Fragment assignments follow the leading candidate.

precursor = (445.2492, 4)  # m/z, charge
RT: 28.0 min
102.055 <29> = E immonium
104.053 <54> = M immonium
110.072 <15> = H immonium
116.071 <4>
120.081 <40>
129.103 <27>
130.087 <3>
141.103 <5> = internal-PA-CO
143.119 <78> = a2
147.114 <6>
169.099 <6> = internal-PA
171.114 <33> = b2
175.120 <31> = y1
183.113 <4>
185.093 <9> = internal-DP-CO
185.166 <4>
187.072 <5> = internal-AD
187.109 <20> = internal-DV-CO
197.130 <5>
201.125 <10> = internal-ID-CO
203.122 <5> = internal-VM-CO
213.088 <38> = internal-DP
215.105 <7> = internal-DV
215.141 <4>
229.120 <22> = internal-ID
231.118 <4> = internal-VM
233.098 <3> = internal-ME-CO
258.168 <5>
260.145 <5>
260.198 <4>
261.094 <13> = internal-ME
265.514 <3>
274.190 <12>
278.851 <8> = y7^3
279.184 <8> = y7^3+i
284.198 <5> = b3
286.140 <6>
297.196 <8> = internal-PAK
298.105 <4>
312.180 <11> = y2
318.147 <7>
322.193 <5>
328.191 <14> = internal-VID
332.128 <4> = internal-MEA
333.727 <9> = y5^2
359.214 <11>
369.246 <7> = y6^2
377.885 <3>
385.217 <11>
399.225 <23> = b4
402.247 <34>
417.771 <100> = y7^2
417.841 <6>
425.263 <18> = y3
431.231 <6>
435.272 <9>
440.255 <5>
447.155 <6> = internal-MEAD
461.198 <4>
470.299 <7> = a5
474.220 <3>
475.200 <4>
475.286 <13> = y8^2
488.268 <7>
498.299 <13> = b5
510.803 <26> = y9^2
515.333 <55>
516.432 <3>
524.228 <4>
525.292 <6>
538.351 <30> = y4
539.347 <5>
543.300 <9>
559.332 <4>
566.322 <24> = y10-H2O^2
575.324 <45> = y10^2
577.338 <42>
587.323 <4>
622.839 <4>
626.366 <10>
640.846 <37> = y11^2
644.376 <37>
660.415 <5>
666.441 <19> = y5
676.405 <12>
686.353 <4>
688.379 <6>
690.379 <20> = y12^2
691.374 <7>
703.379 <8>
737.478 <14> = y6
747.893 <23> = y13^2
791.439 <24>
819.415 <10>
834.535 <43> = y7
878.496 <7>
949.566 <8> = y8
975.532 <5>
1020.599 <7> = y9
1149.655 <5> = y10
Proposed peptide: AVIDVMEADPAKLIHR
Chance of being right: 99%
Not ruled out: none in contention
Calculated mass: 1776.9556 Da
Precursor mass error: +6.8 ppm
Matched intensity: 64%
Bond coverage: 14 of 15
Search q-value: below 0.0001
Protein: L-threonine 3-dehydrogenase, mitochondrial (DEACI_1360, A0A8S0XVZ4)
Position in protein: 221-236
Another precursor seems to contribute: MKVPSFELQVR/3 at m/z 445.25, with b2 = 260.15, y2 = 274.19, b3 = 359.21, y3 = 402.25, y4 = 515.33, b5 = 543.30, y5 = 644.38, b7 = 819.42, y8 = 975.53

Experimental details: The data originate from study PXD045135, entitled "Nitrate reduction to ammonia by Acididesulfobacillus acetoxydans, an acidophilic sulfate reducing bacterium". This one is from Acididesulfobacillus acetoxydans. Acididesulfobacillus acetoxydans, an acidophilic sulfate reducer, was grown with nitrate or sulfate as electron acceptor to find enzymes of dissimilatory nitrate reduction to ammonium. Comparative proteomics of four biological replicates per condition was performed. Sample conditions: strain: DSM 29876; material: cells; medium: anoxic basal medium with glycerol and yeast extract; time: mid-exponential phase; treatment: nitrate as electron acceptor (20 mM nitrate). Digestion: trypsin. The instrument in this experiment was Orbitrap Exploris 480; ions were fragmented by HCD.